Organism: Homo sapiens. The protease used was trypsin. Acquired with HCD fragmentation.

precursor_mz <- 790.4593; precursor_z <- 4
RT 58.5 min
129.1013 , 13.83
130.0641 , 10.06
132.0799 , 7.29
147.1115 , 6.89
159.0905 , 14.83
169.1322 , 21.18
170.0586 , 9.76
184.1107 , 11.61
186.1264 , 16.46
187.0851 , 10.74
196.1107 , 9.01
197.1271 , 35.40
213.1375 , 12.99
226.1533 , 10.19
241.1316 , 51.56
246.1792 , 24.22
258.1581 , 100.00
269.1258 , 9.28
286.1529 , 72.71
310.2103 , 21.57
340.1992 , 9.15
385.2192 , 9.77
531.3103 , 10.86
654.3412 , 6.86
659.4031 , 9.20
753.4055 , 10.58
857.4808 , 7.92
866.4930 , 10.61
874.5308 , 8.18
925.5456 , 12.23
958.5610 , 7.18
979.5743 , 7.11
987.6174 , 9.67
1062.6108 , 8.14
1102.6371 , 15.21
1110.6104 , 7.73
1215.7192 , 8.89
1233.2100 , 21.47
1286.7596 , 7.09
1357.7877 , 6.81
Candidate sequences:
- WVVPVLPKGELEVLLEAAIDLSKKGLDVK, 90%
Mods: none
Theoretical neutral mass: 3157.8366 Da
Cleavages seen: 13 of 28
Measured neutral mass: 3157.808 Da
Assigned peaks: {"147.1115": "y1", "246.1792": "y2", "531.3103": "y5", "659.4031": "y6", "874.5308": "y8", "987.6174": "y9", "1102.6371": "y10", "1215.7192": "y11", "1286.7596": "y12", "1357.7877": "y13", "1233.2100": "y23++", "925.5456": "y26+++", "958.5610": "y27+++", "286.1529": "b2", "385.2192": "b3", "129.1013": "y1-H2O", "258.1581": "a2", "169.1322": "internal-VP-CO", "197.1271": "internal-VP", "226.1533": "internal-PK", "310.2103": "internal-PVL", "654.3412": "internal-PKGELE", "159.0905": "imm W"}